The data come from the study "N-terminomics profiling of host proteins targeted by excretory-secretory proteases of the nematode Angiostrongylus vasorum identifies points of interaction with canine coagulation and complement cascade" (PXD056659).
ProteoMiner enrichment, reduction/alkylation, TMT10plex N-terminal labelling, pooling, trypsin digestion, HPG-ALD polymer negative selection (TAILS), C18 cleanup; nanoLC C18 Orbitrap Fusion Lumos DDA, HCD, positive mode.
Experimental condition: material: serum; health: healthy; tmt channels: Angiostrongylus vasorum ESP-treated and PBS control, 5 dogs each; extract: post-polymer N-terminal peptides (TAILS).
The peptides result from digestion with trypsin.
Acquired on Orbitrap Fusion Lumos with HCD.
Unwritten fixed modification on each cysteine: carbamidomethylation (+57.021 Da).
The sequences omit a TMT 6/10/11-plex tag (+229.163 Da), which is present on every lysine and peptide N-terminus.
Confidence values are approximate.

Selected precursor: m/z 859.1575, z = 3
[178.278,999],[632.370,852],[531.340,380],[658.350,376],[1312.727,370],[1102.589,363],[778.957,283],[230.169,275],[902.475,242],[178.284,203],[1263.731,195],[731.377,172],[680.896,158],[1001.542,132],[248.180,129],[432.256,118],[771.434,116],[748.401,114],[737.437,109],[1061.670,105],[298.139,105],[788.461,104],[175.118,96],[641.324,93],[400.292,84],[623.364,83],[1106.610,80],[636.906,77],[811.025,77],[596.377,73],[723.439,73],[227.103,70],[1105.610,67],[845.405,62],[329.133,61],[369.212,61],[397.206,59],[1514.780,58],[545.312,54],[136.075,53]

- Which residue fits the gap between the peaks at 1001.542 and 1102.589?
  Between the peaks lies a gap of 101.047, matching threonine (T), for which the residue mass is 101.048.

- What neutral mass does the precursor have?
  A neutral mass of 2574.451 Da follows from (m/z − 1.00728) × 3.

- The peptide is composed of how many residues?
  Length: 19 residues.

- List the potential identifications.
  VKLFDSDPITVMIPEAVSR
Probability: 99%
Other candidates: -

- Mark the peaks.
  - 175.118: y1
- 227.103: internal PE
- 230.169: tag ion
- 298.139: internal PEA
- 397.206: internal PEAV
- 400.292: b3++
- 432.256: y4
- 531.340: b5++
- 623.364: b7-H2O++
- 632.370: b7++
- 641.324: y6-NH3
- 658.350: y6
- 680.896: b8++
- 737.437: b9++
- 771.434: y7
- 778.957: b10-H2O++
- 902.475: y8
- 1001.542: y9
- 1061.670: b5
- 1102.589: y10
- 1263.731: b7
- 1312.727: y12
- 1514.780: y14